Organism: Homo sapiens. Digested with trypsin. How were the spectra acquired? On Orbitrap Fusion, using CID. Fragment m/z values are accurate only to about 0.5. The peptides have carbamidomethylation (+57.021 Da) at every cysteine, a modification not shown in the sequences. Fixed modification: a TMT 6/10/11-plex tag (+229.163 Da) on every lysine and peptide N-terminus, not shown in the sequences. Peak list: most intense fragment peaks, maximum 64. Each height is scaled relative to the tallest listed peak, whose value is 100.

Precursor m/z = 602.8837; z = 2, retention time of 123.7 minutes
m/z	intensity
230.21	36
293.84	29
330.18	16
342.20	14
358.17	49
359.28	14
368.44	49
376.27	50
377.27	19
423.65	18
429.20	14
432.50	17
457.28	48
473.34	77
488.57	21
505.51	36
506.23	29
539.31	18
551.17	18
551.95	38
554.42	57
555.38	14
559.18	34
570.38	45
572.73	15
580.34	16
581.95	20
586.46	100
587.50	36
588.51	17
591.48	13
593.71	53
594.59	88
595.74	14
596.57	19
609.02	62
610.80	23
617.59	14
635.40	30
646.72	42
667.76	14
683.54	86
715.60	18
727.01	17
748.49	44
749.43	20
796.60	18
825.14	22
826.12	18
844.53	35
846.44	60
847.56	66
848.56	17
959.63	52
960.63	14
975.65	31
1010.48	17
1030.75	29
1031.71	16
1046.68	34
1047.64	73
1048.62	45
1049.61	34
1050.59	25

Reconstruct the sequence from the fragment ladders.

For precursor m/z 602.8837 and charge 2+: neutral mass 1203.753 Da.

With water plus a proton (19.018) as the starting point, the y ladder from the C-terminus reads:
y 359.28: +340.26 = an unassigned stretch
y 635.40: +276.12 = a gap that could be E + F, or E + M(+15.99), or L/I + Y
y 748.49: +113.09 = L/I
y 847.56: +99.07 = V
What is left from the last y ion to MH+: 357.20 = Q with the terminal +229.16

Here is the b series, read from the N-terminus and starting from a proton (1.007):
b1 358.17: +357.16 = Q with the terminal +229.16
b2 457.28: +99.11 = V
b3 570.38: +113.10 = L/I
b4 683.54: +113.16 = L/I
b5 846.44: +162.90 = Y
b6 959.63: +113.19 = L/I
b7 1030.75: +71.12 = A
Gap from the last b ion to MH+ - H2O: 156.00 = R

Peptide match QVLIYLAR; calc. mass 1203.754 Da. Note that the steps do not separate L from I.

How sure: 0.99
Peak identities:
330.18,a1
342.20,y3-NH3
358.17,b1
359.28,y3
457.28,b2
570.38,b3
593.71,p-H2O^2+
635.40,y5
683.54,b4
748.49,y6
749.43,y6 13C
846.44,b5
847.56,y7
848.56,y7 13C
959.63,b6
960.63,b6 13C
1030.75,b7
1031.71,b7 13C